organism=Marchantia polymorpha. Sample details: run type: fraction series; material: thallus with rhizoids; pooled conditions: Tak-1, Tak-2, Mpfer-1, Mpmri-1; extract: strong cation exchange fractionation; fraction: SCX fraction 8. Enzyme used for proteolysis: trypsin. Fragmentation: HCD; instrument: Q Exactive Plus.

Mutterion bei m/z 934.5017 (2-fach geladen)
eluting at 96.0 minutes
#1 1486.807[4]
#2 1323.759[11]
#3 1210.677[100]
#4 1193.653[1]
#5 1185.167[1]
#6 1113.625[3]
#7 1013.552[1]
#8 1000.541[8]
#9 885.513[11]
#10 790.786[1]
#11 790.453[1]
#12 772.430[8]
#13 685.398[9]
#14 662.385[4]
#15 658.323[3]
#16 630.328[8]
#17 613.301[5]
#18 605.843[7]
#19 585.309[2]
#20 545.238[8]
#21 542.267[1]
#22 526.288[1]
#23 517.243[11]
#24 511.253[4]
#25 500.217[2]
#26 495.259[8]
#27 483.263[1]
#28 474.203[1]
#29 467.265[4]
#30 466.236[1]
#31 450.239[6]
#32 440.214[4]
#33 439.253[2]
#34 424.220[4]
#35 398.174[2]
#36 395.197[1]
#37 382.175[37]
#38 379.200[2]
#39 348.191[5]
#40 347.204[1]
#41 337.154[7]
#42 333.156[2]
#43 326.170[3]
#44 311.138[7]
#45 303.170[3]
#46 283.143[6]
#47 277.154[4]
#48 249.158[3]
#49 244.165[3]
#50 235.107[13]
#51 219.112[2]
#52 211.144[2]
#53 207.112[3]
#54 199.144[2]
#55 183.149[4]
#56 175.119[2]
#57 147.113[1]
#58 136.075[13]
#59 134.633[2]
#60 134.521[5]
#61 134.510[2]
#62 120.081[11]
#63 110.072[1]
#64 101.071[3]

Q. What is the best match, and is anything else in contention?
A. YAFYLPIDLSPQLATR
Probability: 0.99
Next best: none found

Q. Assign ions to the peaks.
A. imm. Q 101.071, imm. F 120.081, imm. Y 136.075, y(1) 175.119, internal LP-CO 183.149, a(2) 207.112, internal LP 211.144, internal AF 219.112, b(2) 235.107, internal YL-CO 249.158, internal YL 277.154, internal FY-CO 283.143, internal FY 311.138, internal PID 326.170, y(3) 347.204, b(3) 382.175, internal FYL 424.220, internal LPID 439.253, internal AFYL 495.259, a(4) 517.243, internal PIDLS 526.288, b(4) 545.238, y(11)²⁺ 605.843, a(5) 630.328, b(5) 658.323, y(12)²⁺ 662.385, y(6) 685.398, y(7) 772.430, y(8) 885.513, y(9) 1000.541, y(10) 1113.625, y(11)-NH3 1193.653, y(11) 1210.677, y(12) 1323.759

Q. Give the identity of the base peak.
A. The ion y(11) accounts for m/z 1210.677: the last 11 residues (PIDLSPQLATR), charge 1+.

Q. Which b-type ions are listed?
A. b2, b3, b4 and b5.